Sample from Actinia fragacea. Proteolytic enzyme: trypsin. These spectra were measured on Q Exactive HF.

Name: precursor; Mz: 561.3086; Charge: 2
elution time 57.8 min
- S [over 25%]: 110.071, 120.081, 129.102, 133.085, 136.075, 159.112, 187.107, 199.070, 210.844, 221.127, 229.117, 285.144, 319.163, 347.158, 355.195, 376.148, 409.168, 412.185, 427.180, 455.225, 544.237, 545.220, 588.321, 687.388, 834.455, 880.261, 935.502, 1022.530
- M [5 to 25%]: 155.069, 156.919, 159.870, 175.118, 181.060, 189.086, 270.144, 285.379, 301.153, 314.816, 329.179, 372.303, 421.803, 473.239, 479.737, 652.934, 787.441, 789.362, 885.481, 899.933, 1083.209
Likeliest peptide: VSTFVNWLR [0.99]
Mods: none
Calculated monoisotopic mass: 1120.6029 Da
Error: -0.3 ppm
Bond coverage: 6 of 8
Identified fragments: 120.08 immonium F; 159.11 a2+; 175.12 y1+; 187.11 b2+; 270.14 b3-H2O+; 588.32 y4+; 687.39 y5+; 834.46 y6+; 935.50 y7+; 1022.53 y8+